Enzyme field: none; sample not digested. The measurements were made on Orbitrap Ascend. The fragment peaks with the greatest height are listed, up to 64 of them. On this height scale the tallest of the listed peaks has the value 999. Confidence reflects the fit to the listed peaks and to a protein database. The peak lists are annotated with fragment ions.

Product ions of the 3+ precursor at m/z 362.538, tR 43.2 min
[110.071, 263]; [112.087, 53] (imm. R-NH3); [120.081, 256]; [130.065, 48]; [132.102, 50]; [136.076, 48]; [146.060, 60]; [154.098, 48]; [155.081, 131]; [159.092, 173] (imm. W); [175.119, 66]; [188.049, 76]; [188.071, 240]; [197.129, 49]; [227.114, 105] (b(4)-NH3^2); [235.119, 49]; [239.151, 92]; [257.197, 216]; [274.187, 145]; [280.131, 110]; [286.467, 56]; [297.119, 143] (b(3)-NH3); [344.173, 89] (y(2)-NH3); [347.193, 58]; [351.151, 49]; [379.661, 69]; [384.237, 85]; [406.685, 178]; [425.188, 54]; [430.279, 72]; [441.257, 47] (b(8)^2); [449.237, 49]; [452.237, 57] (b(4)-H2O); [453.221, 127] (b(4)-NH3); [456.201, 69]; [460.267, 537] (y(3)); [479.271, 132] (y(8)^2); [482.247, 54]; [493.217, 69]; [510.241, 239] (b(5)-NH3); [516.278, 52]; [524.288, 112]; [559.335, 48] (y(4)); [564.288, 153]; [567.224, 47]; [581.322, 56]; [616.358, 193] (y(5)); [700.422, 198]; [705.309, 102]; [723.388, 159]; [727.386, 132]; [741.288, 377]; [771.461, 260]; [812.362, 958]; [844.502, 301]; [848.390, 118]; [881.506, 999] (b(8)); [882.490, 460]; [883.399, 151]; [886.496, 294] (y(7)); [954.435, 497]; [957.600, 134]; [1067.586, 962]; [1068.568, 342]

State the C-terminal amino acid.
Tryptophan, i.e. W.

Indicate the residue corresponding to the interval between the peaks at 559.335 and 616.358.
Here the gap is 57.023, a match for glycine (G) with its residue mass of 57.021.

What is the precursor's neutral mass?
Neutral mass = 3 × (m/z − 1.00728) = 1084.592 Da.

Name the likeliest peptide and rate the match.
QANRGVVRW
Reliability: 0.99
Could also be: nothing close

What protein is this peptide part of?
Mitotic interactor and substrate of PLK1 (MISP, Q8IVT2), residues 493 to 501.

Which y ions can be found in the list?
y3, y4, y5, y7 and y8.

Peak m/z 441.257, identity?
At m/z 441.257 the ion is b(8)^2, which denotes the first 8 residues (QANRGVVR), charge 2+.

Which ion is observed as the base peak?
The ion at m/z 881.506 is b(8), corresponding to the first 8 residues (QANRGVVR), charge 1+.